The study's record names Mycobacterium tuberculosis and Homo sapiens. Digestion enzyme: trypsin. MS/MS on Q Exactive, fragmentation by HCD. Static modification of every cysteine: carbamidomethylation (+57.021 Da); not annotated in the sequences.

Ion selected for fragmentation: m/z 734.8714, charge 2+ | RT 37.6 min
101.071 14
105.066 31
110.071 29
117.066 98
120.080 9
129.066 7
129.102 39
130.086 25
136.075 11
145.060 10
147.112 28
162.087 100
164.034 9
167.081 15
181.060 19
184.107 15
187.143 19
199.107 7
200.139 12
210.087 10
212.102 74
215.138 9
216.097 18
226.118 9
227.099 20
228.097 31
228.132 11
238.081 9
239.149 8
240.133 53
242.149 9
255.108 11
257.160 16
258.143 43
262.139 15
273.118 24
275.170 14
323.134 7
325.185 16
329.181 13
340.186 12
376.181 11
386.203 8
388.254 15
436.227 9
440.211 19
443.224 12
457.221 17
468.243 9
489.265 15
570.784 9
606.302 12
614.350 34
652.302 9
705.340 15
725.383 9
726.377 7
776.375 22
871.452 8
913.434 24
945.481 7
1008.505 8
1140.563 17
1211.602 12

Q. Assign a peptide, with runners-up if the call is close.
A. [+43.0058]-TLAGGIHATDLNDK
Certainty: probable

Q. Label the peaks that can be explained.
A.
internal AG-CO 101.071
Imm-H 110.071
a1 117.066
internal AG 129.066
y1-H2O 129.102
y1-NH3 130.086
b1 145.060
y1 147.112
internal LN-CO 200.139
internal LN 228.132
b2-H2O 240.133
internal LAG 242.149
b2 258.143
y2 262.139
b3 329.181
y3 376.181
b4 386.203
b5 443.224
y8 2+ 457.221
y4 489.265
y11 2+ 570.784
y12 2+ 606.302
y6 705.340
y7 776.375
y8 913.434
y9-H2O 1008.505
y11 1140.563
y12 1211.602

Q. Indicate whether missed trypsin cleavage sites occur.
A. Count: 0.

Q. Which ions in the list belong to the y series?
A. y1, y2, y3, y4, y6, y7, y8, y11 and y12.